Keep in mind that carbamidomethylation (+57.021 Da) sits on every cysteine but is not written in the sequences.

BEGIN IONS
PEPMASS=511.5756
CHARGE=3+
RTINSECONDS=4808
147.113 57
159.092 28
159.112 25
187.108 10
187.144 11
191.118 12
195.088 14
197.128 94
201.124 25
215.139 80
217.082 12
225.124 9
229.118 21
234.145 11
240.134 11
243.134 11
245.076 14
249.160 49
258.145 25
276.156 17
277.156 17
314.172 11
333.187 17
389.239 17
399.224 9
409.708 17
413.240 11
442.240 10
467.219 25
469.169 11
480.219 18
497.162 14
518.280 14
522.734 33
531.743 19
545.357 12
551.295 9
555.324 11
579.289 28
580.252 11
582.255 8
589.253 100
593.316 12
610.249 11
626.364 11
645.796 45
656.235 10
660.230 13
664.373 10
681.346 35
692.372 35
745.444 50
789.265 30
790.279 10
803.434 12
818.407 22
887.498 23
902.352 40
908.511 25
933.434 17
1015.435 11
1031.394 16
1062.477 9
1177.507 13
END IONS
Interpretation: EILDEDHYELEK - 0.99
Elemental formula: C67H101N15O26; Precursor mass error: +0.5 ppm; Share of listed intensity explained: 47%; Protein match: Lon protease 2 (lon2, Q6MGP8); Location: 323-334; Protein's organism: Bdellovibrio bacteriovorus; Precursor neutral mass: 1531.705 Da
Interpreted peaks: 147.113 = y1 | 201.124 = int LD-CO | 215.139 = a2 | 217.082 = int DE-CO | 225.124 = b2-H2O | 229.118 = int LD | 243.134 = b2 | 245.076 = int DE | 258.145 = y2-H2O | 276.156 = y2 | 389.239 = y3 | 409.708 = y6(2+) | 467.219 = y7(2+) | 497.162 = int DEDH | 518.280 = y4 | 522.734 = y8-H2O(2+) | 531.743 = y8(2+) | 580.252 = y9-H2O(2+) | 589.253 = y9(2+) | 645.796 = y10(2+) | 681.346 = y5 | 818.407 = y6 | 933.434 = y7 | 1015.435 = b8 | 1062.477 = y8 | 1177.507 = y9

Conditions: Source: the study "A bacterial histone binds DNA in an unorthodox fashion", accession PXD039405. Sample details: organism: Bdellovibrio bacteriovorus; material: cells; extract: whole cell extract; method: Q Exactive, HCD, 120 min gradient. The protease used was trypsin. Ions fragmented via HCD.